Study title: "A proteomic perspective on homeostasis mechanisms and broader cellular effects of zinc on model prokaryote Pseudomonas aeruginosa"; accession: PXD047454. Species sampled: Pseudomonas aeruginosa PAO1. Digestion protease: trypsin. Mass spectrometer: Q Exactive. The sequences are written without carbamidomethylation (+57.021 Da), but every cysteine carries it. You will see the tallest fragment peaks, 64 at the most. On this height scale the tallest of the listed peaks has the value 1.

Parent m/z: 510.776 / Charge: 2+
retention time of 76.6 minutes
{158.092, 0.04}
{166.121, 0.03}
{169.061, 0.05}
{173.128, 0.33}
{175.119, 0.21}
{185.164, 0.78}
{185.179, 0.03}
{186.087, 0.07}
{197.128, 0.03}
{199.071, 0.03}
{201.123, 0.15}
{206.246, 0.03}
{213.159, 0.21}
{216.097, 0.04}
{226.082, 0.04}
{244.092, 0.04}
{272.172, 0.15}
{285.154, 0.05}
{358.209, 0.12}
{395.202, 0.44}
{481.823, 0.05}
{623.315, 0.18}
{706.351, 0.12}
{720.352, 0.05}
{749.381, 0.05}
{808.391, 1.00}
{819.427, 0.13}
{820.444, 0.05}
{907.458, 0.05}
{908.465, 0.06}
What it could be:
* LVGQLDGYR - 0.99
Molecular formula: C45H73N13O14; Calculated monoisotopic mass: 1019.5400 Da; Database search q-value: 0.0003; Protein's organism: Pseudomonas aeruginosa; Observed mass: 1019.537 Da; Order not fixed by the main ion series: G3-Q4, L5-D6, G7-Y8
Peak annotations: 175.119 is y1, 395.202 is y3, 623.315 is y5, 808.391 is y7, 907.458 is y8, 213.159 is b2, 158.092 is y1-NH3, 185.164 is a2, 186.087 is int(GQ), 285.154 is int(VGQ)